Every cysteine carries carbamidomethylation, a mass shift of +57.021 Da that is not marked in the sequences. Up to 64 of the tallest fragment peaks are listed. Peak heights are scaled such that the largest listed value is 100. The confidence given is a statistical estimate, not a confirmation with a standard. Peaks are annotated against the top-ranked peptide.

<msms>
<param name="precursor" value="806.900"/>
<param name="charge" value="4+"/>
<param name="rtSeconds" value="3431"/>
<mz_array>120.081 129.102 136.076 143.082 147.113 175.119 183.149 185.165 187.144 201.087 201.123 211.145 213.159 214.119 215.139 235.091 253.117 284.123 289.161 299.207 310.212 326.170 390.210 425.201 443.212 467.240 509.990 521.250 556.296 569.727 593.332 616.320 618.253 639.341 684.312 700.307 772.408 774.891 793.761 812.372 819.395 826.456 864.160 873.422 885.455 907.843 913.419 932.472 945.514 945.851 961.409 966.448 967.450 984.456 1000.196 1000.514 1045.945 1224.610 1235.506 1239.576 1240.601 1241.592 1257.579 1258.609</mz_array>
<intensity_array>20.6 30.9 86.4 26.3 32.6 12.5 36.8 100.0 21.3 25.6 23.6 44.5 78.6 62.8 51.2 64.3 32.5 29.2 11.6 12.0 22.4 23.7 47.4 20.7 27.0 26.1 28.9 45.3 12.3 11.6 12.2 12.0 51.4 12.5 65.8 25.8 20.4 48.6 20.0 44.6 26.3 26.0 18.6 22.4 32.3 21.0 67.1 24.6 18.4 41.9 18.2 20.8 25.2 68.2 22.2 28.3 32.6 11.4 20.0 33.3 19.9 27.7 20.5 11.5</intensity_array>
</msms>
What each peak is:
ion	m/z
Imm-Y	136.076
y8	984.456
y7	913.419
y5	684.312
y3	390.210
y4	521.250
y6	812.372
internal PAD	284.123
y11	1241.592
y8-H2O M+1	967.450
internal DPL	326.170
internal PLV	310.212
y8-H2O	966.448
y1	175.119
internal PADPLV	593.332
y2	289.161
b11-H2O	1258.609
Rank 1: LLSICSLLTDCNPADPLVGSIATQYMTNR picked at isotope +1
Est. probability: 0.90
Modified residues: only the fixed ones
Cleavages seen: 9 of 28
Order not shown by the fragments: L1-V18, G19-I21

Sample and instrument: Taxonomy: Homo sapiens. Dissociation method: HCD.